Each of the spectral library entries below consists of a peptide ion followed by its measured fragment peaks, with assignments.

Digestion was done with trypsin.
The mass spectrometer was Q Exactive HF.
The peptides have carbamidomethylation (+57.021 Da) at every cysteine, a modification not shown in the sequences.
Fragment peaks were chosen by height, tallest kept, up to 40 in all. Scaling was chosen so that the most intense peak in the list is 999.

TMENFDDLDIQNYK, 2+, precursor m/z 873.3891
120.081 297 immonium F
129.102 252 y1-18
130.086 133 y1-17
136.076 441 immonium Y
147.113 267 y1
157.097 930
185.128 113
185.165 98
205.100 999 a2
226.082 150 int EN-18
233.095 459 b2
235.144 97
244.091 174 int EN
244.165 346
251.102 161
261.090 97 int ME
279.097 177
300.155 487
310.176 176 y2
344.147 137 int DDL
350.133 234
362.135 142 b3
378.174 111
407.196 111 y3-17
424.218 318 y3
435.223 197
449.202 175
459.170 181 int DDLD
463.217 130
534.269 161 y4-18
535.249 283 y4-17
552.278 261 y4
665.361 262 y5
729.303 150
780.387 247 y6
893.469 134 y7
1008.499 151 y8
1071.530 132
1123.523 208 y9
1184.617 139
Estimated confidence: very strong, 99%

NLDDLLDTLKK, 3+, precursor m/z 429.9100
120.081 172
129.102 999 y1-18
130.086 181 y1-17
141.102 213
147.112 301 y1
155.118 234
166.086 118
183.112 397
185.055 150
199.180 119
200.139 958 a2
201.123 406 int LD-28
203.065 146 int DD-28
228.134 150 b2
229.118 230 int LD
231.061 245 int DD
242.185 158 int LK
245.172 170 y4^2+
257.196 85 y2-18
275.207 425 y2
298.138 82
302.686 103 y5^2+
309.107 171
312.155 150 int LDT-18
330.164 145 int LDT
344.144 255 int LDD
359.028 210
359.229 125 y6^2+
360.027 216
388.292 122 y3
395.224 103
424.133 190
467.212 83
489.339 345 y4
509.220 97
537.216 163
586.356 134 y5-18
604.365 575 y5
717.450 414 y6
830.531 109 y7
Estimated confidence: very strong, 99%